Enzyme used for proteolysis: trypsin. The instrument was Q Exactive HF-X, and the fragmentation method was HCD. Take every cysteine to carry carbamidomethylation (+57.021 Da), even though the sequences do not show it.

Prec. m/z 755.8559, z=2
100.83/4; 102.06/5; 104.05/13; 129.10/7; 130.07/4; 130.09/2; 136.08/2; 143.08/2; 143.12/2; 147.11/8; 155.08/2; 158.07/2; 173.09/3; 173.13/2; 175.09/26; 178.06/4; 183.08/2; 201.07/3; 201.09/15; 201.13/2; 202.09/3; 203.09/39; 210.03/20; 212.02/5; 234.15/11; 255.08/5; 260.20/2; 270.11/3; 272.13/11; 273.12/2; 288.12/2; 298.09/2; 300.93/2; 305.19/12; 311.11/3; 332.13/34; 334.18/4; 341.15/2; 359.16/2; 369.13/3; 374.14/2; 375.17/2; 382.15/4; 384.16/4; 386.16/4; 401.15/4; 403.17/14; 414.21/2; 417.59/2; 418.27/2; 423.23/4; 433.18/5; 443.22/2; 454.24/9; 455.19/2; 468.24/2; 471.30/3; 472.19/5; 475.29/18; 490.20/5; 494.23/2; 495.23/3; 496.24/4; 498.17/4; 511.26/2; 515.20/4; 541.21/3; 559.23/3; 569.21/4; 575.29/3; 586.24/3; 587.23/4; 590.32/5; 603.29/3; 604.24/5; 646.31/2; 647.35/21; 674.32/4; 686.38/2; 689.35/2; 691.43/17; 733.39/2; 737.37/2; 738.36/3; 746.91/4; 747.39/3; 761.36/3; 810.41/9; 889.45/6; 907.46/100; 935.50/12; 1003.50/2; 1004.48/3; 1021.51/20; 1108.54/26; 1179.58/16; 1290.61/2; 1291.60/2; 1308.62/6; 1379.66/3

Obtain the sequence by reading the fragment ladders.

The neutral mass calculated from the precursor m/z 755.8559 and charge 2+ is 1509.697 Da.

For the y series, read from the C-terminus and start from water plus a proton (19.018):
y1 147.11: +128.09 = K
y2 234.15: +87.04 = S
y3 305.19: +71.04 = A
y4 418.27: +113.08 = L/I
y5 475.29: +57.02 = G
y6 590.32: +115.03 = D
y7 647.35: +57.03 = G
y8 810.41: +163.06 = Y
y9 907.46: +97.05 = P
y10 1021.51: +114.05 = N
y11 1108.54: +87.03 = S
y12 1179.58: +71.04 = A
y13 1308.62: +129.04 = E
y14 1379.66: +71.04 = A
Gap between the last y ion and the whole peptide (MH+): 131.04 = M

b ions: N-terminus first, starting mass one proton (1.007):
b2 203.09: +202.08 = a gap, perhaps A + M, or T + T
b3 332.13: +129.04 = E
b4 403.17: +71.04 = A
b5 490.20: +87.03 = S
b6 604.24: +114.04 = N

MAEASNPYGDGLASK is the matched peptide, and its calculated mass is 1509.677 Da. Telling L from I takes more than these masses.

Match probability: 0.99
Peak identities: 102.06 = E immonium; 104.05 = M immonium; 129.10 = y1-H2O; 130.09 = y1-NH3; 136.08 = Y immonium; 147.11 = y1; 173.09 = int AE-CO; 175.09 = a2; 183.08 = int AE-H2O; 201.09 = int AE; 202.09 = int SN; 203.09 = b2; 234.15 = y2; 270.11 = int EAS-H2O; 273.12 = int ASN; 288.12 = int EAS; 305.19 = y3; 332.13 = b3; 359.16 = int AEAS; 375.17 = a4; 403.17 = b4; 418.27 = y4; 433.18 = int PYGD; 454.24 = y9^2; 472.19 = b5-H2O; 475.29 = y5; 490.20 = b5; 511.26 = y10^2; 586.24 = b6-H2O; 587.23 = b6-NH3; 590.32 = y6; 603.29 = int PYGDGL; 604.24 = b6; 647.35 = y7; 810.41 = y8; 889.45 = y9-H2O; 907.46 = y9; 1003.50 = y10-H2O; 1004.48 = y10-NH3; 1021.51 = y10; 1108.54 = y11; 1179.58 = y12; 1290.61 = y13-H2O; 1291.60 = y13-NH3; 1308.62 = y13; 1379.66 = y14